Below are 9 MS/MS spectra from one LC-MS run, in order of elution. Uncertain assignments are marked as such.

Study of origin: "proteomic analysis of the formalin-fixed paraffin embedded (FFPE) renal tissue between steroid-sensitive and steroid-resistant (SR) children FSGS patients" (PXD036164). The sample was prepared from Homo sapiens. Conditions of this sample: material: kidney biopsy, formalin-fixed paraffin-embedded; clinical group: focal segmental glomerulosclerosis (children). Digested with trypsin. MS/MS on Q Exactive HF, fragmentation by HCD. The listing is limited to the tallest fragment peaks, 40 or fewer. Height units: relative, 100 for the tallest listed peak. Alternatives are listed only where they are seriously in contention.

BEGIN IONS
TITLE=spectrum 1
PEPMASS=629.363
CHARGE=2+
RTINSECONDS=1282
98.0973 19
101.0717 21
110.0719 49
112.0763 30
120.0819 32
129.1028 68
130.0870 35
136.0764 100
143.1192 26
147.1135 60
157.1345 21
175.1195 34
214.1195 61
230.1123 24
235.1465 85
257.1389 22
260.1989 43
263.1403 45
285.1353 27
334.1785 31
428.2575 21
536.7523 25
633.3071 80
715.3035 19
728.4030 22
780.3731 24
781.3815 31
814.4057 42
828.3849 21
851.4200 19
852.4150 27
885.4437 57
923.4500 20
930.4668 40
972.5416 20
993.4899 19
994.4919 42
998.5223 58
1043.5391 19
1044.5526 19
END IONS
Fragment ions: y1 +K = 147.1135, y2 +L = 260.1989, y10 = 1044.5526, b4 = 428.2575, b8 = 814.4057, b9 +A = 885.4437, b10 +L = 998.5223, y1-H2O = 129.1028, y1-NH3 = 130.0870
Sequence: K[Methyl]AVDEAADALLK
Est. probability: 0.85
Formula: C55H96N14O19
Theoretical neutral mass: 1256.6976 Da
Explained intensity: 28%
Backbone bonds with an ion: 6 of 11
Order not fixed by the main ion series: K1-A2, V3-D4, E5-D8

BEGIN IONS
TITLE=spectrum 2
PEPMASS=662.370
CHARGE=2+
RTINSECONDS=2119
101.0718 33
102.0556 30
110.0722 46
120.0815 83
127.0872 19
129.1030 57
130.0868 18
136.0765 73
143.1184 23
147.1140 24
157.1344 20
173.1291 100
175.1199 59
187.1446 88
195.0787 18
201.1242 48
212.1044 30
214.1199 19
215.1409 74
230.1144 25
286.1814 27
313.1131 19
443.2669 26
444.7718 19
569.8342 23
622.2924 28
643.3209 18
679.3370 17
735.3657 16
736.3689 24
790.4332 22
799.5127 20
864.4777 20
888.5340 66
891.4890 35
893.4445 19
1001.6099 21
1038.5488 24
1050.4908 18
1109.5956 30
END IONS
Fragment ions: none
Sequence: no peptide assigned

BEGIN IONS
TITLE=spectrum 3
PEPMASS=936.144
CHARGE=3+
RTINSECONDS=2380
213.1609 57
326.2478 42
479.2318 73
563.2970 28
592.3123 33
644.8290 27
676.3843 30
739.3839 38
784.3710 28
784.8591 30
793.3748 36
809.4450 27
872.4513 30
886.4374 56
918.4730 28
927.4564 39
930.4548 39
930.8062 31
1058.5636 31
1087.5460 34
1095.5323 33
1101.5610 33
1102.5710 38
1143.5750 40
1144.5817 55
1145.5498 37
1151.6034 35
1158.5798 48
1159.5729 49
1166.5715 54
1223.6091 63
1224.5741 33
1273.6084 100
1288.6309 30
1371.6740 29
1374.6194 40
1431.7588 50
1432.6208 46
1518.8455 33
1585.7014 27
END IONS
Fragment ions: none
Sequence: not identified

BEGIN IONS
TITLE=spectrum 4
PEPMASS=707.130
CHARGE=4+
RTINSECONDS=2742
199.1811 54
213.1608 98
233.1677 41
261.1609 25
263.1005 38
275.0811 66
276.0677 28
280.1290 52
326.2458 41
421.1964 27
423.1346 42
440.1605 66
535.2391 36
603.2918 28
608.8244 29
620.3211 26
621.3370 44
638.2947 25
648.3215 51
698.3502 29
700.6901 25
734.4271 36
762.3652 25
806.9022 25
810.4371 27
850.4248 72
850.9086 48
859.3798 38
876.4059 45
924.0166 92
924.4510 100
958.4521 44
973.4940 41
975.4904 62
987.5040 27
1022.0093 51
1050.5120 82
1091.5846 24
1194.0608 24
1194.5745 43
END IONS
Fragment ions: y8 = 975.4904, y10++ +LK = 608.8244, y14++ = 806.9022, y15++ +S = 850.4248, y17++ +VF = 973.4940, y18++ +P = 1022.0093, y19++ +G = 1050.5120, y19+++ = 700.6901, y22++ +SAE = 1194.0608, b2 +VI = 213.1608, b3 +I = 326.2458, y8-NH3 = 958.4521
Sequence: VIIISAEGPVFSSGHDLKELTE[Methyl]EQGR
Est. probability: 0.10
Runners-up: VIIISAEGPVFSSGHDLKELTEE[Methyl]QGR (0.10); VIIISAEGPVFSSGHDLKE[Methyl]LTEEQGR (0.10)

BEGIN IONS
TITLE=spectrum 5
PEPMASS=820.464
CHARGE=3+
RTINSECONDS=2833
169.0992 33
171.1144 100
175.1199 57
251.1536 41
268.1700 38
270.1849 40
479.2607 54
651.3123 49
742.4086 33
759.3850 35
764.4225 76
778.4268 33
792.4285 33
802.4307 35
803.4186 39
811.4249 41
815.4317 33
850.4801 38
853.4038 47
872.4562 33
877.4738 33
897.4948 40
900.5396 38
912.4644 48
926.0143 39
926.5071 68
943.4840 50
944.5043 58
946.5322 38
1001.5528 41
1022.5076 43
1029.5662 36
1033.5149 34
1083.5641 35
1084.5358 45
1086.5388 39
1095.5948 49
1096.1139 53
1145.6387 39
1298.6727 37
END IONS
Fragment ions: y5 = 479.2607, y7 +GD = 651.3123, y9 +LI = 877.4738, y16++ = 850.4801, y20++ = 1095.5948, b2 +GI = 171.1144, b3 +V = 270.1849, b9 = 1001.5528, b13++ = 742.4086
Sequence: GIVFEDVK[Methyl]VPK[Methyl]ENVLIGDGAGFK
Est. probability: 0.20
Runners-up: GIVFEDVK[Methyl]VPKE[Methyl]NVLIGDGAGFK (0.05)

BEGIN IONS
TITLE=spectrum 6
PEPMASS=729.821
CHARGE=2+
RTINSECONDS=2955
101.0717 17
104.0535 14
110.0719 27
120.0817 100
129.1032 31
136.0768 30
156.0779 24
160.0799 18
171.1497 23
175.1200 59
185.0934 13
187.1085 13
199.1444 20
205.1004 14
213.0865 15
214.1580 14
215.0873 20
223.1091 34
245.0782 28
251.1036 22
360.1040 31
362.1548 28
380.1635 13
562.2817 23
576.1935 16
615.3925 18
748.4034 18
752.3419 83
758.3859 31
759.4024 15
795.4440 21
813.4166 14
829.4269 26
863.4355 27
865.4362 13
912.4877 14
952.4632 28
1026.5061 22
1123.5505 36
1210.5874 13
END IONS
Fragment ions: y1 +R = 175.1200, y6 = 752.3419, y7 +L = 865.4362, y8 +S = 952.4632, b2 +[Formyl]-SE = 245.0782, b3 +D = 360.1040, b5-H2O = 576.1935, imm(M) = 104.0535, imm(F) = 120.0817, imm(Y) = 136.0768
Sequence: [Formyl]-SEDFSLPAYMDR
Est. probability: 0.85
Formula: C63H91N15O23S
Theoretical neutral mass: 1457.6133 Da
Explained intensity: 39%
Backbone bonds with an ion: 6 of 11
Order not fixed by the main ion series: S1-E2, P7-D11

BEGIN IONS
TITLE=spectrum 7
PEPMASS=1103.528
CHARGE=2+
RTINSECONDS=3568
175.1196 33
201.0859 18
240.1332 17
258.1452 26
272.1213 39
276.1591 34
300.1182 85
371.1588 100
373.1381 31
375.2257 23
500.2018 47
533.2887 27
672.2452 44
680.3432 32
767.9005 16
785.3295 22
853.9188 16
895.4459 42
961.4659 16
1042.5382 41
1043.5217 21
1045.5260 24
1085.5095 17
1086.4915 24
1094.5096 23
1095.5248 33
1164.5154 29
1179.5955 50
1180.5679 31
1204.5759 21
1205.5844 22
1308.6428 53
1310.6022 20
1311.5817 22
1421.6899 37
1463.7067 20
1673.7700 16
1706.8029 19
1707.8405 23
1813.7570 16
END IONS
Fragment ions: y2 +EK = 276.1591, y3 +V = 375.2257, y5 +GT = 533.2887, y8 +SQF = 895.4459, y9 +F = 1042.5382, y10 +H = 1179.5955, y11 +E = 1308.6428, y12 +I = 1421.6899, y13++ +L = 767.9005, y15++ +GD = 853.9188, b3 +[Formyl]-GDV = 300.1182, b4 +A = 371.1588, b5 +E = 500.2018, b7 +GD = 672.2452, b8 +L = 785.3295, b11 +IEH = 1164.5154, b12 +F = 1311.5817, b15 +SQF = 1673.7700, y2-H2O = 258.1452, a3 = 272.1213, p-H2O++ = 1094.5096, AE internal = 201.0859, AEGD internal = 373.1381
Sequence: [Formyl]-GDVAEGDLIEHFSQFGTVEK
Est. probability: 0.85
Formula: C97H144N24O35
Theoretical neutral mass: 2205.0226 Da
Explained intensity: 68%
Backbone bonds with an ion: 12 of 19
Order not fixed by the main ion series: G1-V3, G6-D7, S13-F15, G16-T17, E19-K20

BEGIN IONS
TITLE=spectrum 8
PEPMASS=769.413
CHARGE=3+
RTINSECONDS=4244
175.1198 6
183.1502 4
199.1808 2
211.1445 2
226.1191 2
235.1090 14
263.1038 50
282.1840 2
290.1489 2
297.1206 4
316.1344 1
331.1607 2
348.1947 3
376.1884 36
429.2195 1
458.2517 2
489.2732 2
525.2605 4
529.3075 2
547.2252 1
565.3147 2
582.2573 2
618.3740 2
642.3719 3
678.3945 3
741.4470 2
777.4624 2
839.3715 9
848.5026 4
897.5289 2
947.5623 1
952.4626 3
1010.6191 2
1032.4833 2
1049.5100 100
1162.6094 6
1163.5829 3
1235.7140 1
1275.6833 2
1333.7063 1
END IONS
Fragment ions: y1 +R = 175.1198, y3 +PW = 458.2517, y5 +IA = 642.3719, y6 +V = 741.4470, y7 +K[Formyl] = 897.5289, y8 +I = 1010.6191, y10 +PQ = 1235.7140, y10++ = 618.3740
Sequence: FELSC[Carbamidomethyl]YSLAPQIK[Formyl]VIAPWR
Est. probability: 0.35

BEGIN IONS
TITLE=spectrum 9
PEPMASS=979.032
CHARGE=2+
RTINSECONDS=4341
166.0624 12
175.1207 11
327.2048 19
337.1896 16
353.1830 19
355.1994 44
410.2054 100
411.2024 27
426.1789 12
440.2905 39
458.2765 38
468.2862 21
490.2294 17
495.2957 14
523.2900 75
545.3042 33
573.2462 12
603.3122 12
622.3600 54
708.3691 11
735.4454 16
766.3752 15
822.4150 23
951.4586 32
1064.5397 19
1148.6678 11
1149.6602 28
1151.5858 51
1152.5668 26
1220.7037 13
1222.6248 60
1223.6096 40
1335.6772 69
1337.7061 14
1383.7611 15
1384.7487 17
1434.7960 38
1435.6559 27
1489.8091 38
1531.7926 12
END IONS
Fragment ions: y1 +R = 175.1207, y4 +PVS = 458.2765, y5 +S = 545.3042, y6 +Y = 708.3691, y7 +N = 822.4150, y8 +E = 951.4586, y9 +L = 1064.5397, y10 +S = 1151.5858, y11 +A = 1222.6248, y12 +I = 1335.6772, b3 +[Formyl]-LPN = 353.1830, b4 +G = 410.2054, b5 +L = 523.2900, b6 +V = 622.3600, b7 +I = 735.4454, a5 = 495.2957
Sequence: [Formyl]-LPNGLVIASLENYSPVSR
Est. probability: 0.90
Formula: C87H141N23O28
Theoretical neutral mass: 1956.0316 Da
Explained intensity: 54%
Backbone bonds with an ion: 13 of 17
Order not fixed by the main ion series: L1-N3, P15-S17